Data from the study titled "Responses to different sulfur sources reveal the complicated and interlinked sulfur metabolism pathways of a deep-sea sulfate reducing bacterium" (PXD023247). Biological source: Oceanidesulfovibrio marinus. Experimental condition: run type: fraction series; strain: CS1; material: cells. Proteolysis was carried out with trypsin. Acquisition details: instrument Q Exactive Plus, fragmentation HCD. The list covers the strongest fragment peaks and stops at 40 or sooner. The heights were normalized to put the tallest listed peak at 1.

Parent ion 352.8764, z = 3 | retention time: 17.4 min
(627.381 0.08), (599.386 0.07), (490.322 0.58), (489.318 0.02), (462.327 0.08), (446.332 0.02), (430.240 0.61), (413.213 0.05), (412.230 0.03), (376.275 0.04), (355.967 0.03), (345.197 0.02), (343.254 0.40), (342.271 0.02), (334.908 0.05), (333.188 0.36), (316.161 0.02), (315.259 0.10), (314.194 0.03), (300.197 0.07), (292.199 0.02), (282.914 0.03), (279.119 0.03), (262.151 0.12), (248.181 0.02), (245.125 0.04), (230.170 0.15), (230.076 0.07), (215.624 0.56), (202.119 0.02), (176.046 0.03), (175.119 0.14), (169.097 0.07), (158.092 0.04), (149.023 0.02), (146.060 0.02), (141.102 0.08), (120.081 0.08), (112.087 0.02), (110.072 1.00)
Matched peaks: 110.072 (Imm-H); 112.087 (Imm-R-17); 120.081 (Imm-F); 141.102 (internal-PA-28); 158.092 (y1-17); 169.097 (internal-PA); 175.119 (y1); 215.624 (y4^2); 230.170 (intact tag); 245.125 (y2-17); 262.151 (y2); 314.194 (b3^2); 315.259 (a1); 316.161 (y3-17); 333.188 (y3); 343.254 (b1); 412.230 (y4-18); 413.213 (y4-17); 430.240 (y4); 462.327 (a2); 490.322 (b2); 599.386 (a3); 627.381 (b3)
Sequences that fit: {"[+229.1629]-IFHPASR": "high"}
Calculated monoisotopic mass: 1055.6079 Da; Cleavages seen: 6 of 6; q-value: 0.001; Organism: Oceanidesulfovibrio marinus; Observed mass: 1055.607 Da; Cleavage: one end was not made by the enzyme; Residues the ladder does not order: none